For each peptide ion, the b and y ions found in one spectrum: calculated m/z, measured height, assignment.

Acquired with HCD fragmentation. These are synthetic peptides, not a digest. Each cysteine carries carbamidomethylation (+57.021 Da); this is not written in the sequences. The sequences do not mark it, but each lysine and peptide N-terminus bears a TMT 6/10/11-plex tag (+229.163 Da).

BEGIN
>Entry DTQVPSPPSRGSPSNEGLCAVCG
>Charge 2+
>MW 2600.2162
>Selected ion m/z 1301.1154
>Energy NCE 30
(236.070 110)(y2) (335.138 40)(y3) (345.197 320)(b1) (446.245 80)(b2)
(566.206 40)(y5) (574.303 570)(b3) (673.372 1000)(b4) (679.290 20)(y6)
(719.878 10)(b12(2+)) (736.312 20)(y7) (770.425 30)(b5) (811.920 20)(b14(2+))
(857.457 250)(b6) (868.942 40)(b15(2+)) (872.891 30)(y17(2+)) (933.463 210)(b16(2+))
(961.974 50)(b17(2+)) (964.933 30)(y19(2+)) (1018.516 120)(b18(2+)) (1098.531 310)(b19(2+))
(1134.050 470)(b20(2+)) (1163.482 50)(y11) (1183.584 610)(b21(2+)) (1263.599 170)(b22(2+))
(1294.695 30)(b10) (1307.536 20)(y13) (1438.749 60)(b12) (1647.721 10)(y16)
(1736.876 20)(b15) (1744.774 100)(y17) (1831.806 30)(y18) (1928.859 250)(y19)
END

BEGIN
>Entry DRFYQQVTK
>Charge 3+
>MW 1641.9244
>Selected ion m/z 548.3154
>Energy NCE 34
(239.165 30)(y2(2+)) (251.153 140)(b2(2+)) (324.687 40)(b3(2+)) (345.197 80)(b1)
(376.276 350)(y1) (406.219 70)(b4(2+)) (470.248 230)(b5(2+)) (477.323 1000)(y2)
(501.298 30)(b2) (534.277 520)(b6(2+)) (576.392 410)(y3) (583.811 240)(b7(2+))
(634.335 90)(b8(2+)) (649.875 110)(y8(2+)) (704.450 220)(y4) (811.430 40)(b4)
(832.509 50)(y5) (939.489 80)(b5) (1067.547 50)(b6)
END

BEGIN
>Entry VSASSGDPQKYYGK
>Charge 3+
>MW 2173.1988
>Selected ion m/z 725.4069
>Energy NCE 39
(329.239 250)(b1) (376.276 70)(y1) (416.271 140)(b2) (433.297 170)(y2)
(487.308 100)(b3) (558.845 70)(y5(2+)) (574.340 70)(b4) (596.361 150)(y3)
(622.874 30)(y6(2+)) (661.372 40)(b5) (671.400 1000)(y7(2+)) (708.398 60)(b10(2+))
(718.393 40)(b6) (757.424 10)(y9(2+)) (759.424 130)(y4) (789.930 30)(b11(2+))
(800.940 10)(y10(2+)) (833.420 560)(b7) (844.456 20)(y11(2+)) (879.975 20)(y12(2+))
(923.491 50)(y13(2+)) (1058.532 20)(b9) (1116.682 20)(y5) (1341.793 20)(y7)
END

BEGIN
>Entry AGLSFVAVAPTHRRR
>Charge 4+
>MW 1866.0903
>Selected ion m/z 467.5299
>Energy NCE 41
(120.081 1000)(imm(F)) (175.119 490)(y1) (274.832 10)(y6(3+)) (301.207 130)(b1)
(312.694 20)(y4(2+)) (331.220 30)(y2) (358.229 390)(b2) (411.744 90)(y6(2+))
(447.262 120)(y7(2+)) (471.313 490)(b3) (496.797 160)(y8(2+)) (532.315 360)(y9(2+))
(558.345 930)(b4) (581.849 70)(y10(2+)) (705.413 410)(b5) (804.482 40)(b6)
(875.519 20)(b7)
END

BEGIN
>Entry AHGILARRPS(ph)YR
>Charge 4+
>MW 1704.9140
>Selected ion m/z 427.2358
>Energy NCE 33
(175.119 160)(y1) (219.637 1000)(b2(2+)) (248.147 520)(b3(2+)) (301.207 420)(b1)
(304.690 130)(b4(2+)) (338.182 100)(y2) (361.232 40)(b5(2+)) (366.857 20)(y8(3+))
(368.903 140)(b8(3+)) (396.750 40)(b6(2+)) (401.254 40)(b9(3+)) (404.552 10)(y9(3+))
(423.559 50)(y10(3+)) (438.266 230)(b2) (474.801 20)(b7(2+)) (493.240 30)(y7(2+))
(495.288 660)(b3) (549.782 220)(y8(2+)) (606.324 30)(y9(2+)) (608.372 70)(b4)
(634.835 80)(y10(2+))
END

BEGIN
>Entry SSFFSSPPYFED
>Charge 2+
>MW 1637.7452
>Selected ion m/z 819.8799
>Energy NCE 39
(134.045 110)(y1) (263.087 80)(y2) (317.202 150)(b1) (404.234 260)(b2)
(410.156 90)(y3) (551.303 950)(b3) (670.272 100)(y5) (698.371 680)(b4)
(767.325 530)(y6) (785.403 800)(b5) (872.435 1000)(b6) (969.488 30)(b7)
(1066.541 20)(b8) (1229.604 70)(b9)
END

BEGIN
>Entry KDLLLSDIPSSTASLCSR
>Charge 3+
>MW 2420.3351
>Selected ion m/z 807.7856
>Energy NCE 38
(175.119 60)(y1) (262.151 20)(y2) (294.218 10)(b1(2+)) (351.731 340)(b2(2+))
(408.273 170)(b3(2+)) (422.182 20)(y3) (464.815 230)(b4(2+)) (521.357 140)(b5(2+))
(533.253 30)(y10(2+)) (535.266 20)(y4) (564.873 80)(b6(2+)) (587.428 20)(b1)
(622.387 1000)(b7(2+)) (678.929 70)(b8(2+)) (693.335 50)(y6) (702.455 50)(b2)
(794.383 40)(y7) (815.539 30)(b3) (881.415 70)(y8) (928.623 40)(b4)
(968.447 110)(y9) (1041.707 20)(b5) (1065.499 390)(y10) (1178.583 60)(y11)
(1243.766 120)(b7) (1293.610 20)(y12) (1356.850 10)(b8) (1380.642 20)(y13)
(1493.726 10)(y14)
END

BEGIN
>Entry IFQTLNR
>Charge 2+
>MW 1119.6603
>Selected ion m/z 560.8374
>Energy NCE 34
(175.119 1000)(y1) (289.162 80)(y2) (343.254 690)(b1) (402.246 60)(y3)
(490.323 240)(b2) (503.294 110)(y4) (618.381 300)(b3) (631.352 100)(y5)
(719.429 370)(b4) (778.421 460)(y6) (832.513 190)(b5) (946.556 180)(b6)
END

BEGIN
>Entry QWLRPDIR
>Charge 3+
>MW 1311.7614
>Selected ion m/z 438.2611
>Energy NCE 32
(175.119 130)(y1) (250.645 40)(y4(2+)) (288.203 750)(y2) (358.229 70)(b1)
(403.230 10)(y3) (407.250 90)(b4(2+)) (500.283 90)(y4) (513.290 1000)(b6(2+))
(544.308 110)(b2) (569.832 30)(b7(2+)) (657.392 40)(b3)
END

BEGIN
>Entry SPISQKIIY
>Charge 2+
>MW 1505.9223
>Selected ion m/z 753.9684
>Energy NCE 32
(317.202 530)(b1) (414.255 10)(b2) (447.287 10)(y5(2+)) (527.339 110)(b3)
(550.347 480)(b6(2+)) (595.871 40)(y8(2+)) (606.889 980)(b7(2+)) (614.371 70)(b4)
(663.431 1000)(b8(2+)) (742.430 90)(b5) (765.507 110)(y4) (893.566 70)(y5)
(980.598 170)(y6) (1093.682 30)(y7) (1190.735 540)(y8)
END